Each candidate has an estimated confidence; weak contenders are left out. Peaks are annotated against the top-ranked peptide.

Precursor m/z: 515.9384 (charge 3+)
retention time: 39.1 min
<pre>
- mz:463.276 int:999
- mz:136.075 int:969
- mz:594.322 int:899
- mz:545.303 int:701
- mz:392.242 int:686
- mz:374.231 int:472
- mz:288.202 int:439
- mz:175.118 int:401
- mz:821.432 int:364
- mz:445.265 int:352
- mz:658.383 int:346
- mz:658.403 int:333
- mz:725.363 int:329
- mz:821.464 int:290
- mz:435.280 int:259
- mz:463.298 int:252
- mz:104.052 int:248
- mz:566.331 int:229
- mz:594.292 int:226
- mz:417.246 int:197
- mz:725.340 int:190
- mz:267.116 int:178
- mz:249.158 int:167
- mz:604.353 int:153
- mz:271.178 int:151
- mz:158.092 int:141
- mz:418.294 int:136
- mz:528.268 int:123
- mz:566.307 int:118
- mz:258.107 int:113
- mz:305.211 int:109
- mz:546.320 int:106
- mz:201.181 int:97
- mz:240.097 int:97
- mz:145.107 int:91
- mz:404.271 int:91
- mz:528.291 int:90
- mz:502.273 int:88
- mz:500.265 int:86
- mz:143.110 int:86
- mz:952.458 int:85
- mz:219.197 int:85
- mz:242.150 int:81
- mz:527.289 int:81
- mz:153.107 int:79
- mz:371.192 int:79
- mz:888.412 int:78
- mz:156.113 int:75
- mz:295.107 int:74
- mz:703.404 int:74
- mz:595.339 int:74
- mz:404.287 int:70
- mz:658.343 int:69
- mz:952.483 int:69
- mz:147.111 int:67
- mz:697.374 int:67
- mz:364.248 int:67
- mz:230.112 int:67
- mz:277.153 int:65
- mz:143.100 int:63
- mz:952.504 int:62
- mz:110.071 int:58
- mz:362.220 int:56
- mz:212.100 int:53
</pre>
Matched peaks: [(104.052, "immonium M"), (136.075, "immonium Y"), (158.092, "y1-17"), (175.118, "y1"), (230.112, "QE-28 internal"), (240.097, "QE-18 internal"), (242.150, "IQ internal"), (249.158, "YI-28 internal"), (258.107, "QE internal"), (271.178, "y2-17"), (277.153, "YI internal"), (288.202, "y2"), (305.211, "tag ion"), (364.248, "a1"), (371.192, "IQE internal"), (392.242, "b1"), (417.246, "y3"), (435.280, "a2"), (445.265, "b2-18"), (463.276, "b2"), (527.289, "y4-18"), (528.268, "y4-17"), (545.303, "y4"), (566.331, "a3"), (594.322, "b3"), (658.383, "y5"), (725.363, "b4"), (821.464, "y6"), (888.412, "b5"), (952.483, "y7")]
Sequences that fit:
1. (itraq8)-SAMMYIQELR (99%)
Modified residues: an iTRAQ 8-plex tag on the N-terminus | Precursor error: -4.1 ppm | Share of listed intensity explained: 67% | Protein: Diaphanous related formin 1 (DIAPH1, A0ABI8AE15) | Residues: 144-153 | Observed mass: 1544.793 Da

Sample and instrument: Sample source (organism): Felis catus. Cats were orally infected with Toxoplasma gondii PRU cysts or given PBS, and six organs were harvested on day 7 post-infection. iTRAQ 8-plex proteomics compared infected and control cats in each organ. Conditions of this sample: time: 7 days post-infection. The protein sample was treated with trypsin for digestion. The mass spectrometer used for acquisition was TripleTOF 5600.